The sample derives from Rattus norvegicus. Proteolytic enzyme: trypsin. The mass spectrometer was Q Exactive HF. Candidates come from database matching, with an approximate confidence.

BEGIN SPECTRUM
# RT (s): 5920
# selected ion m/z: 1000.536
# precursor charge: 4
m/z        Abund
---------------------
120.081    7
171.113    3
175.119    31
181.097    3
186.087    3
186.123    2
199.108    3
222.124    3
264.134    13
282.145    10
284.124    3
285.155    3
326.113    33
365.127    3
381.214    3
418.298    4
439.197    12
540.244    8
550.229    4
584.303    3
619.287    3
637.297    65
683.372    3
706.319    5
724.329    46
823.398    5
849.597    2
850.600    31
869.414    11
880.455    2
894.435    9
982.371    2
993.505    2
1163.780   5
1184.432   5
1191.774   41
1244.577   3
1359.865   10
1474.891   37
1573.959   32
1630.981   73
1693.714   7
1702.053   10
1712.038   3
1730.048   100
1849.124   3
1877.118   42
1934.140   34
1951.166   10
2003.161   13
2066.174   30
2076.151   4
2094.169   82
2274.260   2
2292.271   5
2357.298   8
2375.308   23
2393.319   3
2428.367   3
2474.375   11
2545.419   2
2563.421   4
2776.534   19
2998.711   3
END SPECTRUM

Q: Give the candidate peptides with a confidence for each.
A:
1) [+304.2071]-LK[+304.2071]PPFPADVGVFGC[+57.0215]PTTVANVETVAVSPTIC[+47.9847]R 0.90

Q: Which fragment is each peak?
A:
120.081 imm(F)
171.113 int. VA
175.119 y1
181.097 int. PT-18
186.087 int. AN
199.108 int. PT
284.124 int. PAD
285.155 int. VAN
326.113 y2
365.127 int. FGC[+57.0215]
418.298 b1
439.197 y3
540.244 y4
584.303 int. PTTVAN
619.287 y5-18
637.297 y5
706.319 y6-18
724.329 y6
823.398 y7
850.600 b2
894.435 y8
993.505 y9
1163.780 a5
1191.774 b5
1359.865 b7
1474.891 b8
1573.959 b9
1630.981 b10
1702.053 a11
1712.038 b11-18
1730.048 b11
1849.124 a12
1877.118 b12
1934.140 b13
2066.174 a14
2076.151 b14-18
2094.169 b14
2274.260 b16-18
2292.271 b16
2375.308 b17-18
2393.319 b17
2474.375 b18-18
2545.419 b19-18
2563.421 b19
2776.534 b21